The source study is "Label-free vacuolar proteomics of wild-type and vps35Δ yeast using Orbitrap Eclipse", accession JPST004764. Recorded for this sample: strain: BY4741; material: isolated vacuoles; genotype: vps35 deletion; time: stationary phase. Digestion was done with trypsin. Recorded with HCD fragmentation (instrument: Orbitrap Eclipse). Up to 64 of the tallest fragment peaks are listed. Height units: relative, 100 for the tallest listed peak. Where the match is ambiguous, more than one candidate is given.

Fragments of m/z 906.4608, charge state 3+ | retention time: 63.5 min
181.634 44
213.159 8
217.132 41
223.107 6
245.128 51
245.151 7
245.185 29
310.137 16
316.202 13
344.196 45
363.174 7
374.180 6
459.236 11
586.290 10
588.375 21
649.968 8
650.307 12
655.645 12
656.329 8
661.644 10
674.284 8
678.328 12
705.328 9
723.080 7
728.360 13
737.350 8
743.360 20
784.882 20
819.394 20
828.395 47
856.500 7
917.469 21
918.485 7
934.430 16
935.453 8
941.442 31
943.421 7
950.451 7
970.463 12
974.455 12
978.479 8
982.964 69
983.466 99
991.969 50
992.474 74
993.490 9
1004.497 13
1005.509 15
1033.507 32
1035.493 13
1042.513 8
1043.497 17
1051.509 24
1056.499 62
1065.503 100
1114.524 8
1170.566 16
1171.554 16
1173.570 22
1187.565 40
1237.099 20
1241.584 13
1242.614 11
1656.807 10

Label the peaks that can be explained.
LV internal 213.159; FP-CO internal 217.132; FP internal 245.128; y2 245.185; PFV internal 344.196; y5 588.375; b5 674.284; b11^2+ 678.328; b13^2+ 784.882; b14-H2O^2+ 819.394; b14^2+ 828.395; b16^2+ 941.442; b17-H2O^2+ 982.964; b17-H2O^2+ isotope 983.466; b17^2+ 991.969; b17^2+ isotope 992.474; a8 1005.509; b8 1033.507; b18-H2O^2+ 1056.499; b18^2+ 1065.503; b9 1170.566; b20^2+ 1187.565; b21^2+ 1237.099

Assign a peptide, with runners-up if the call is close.
SWRDEFLVHANVNSPETFPFVIL, probability 0.99

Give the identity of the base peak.
The ion at m/z 1065.503 is b18^2+, corresponding to the first 18 residues (SWRDEFLVHANVNSPETF), charge 2+.

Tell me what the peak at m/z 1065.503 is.
The peak at m/z 1065.503 is the ion b18^2+, which here means the first 18 residues (SWRDEFLVHANVNSPETF), charge 2+.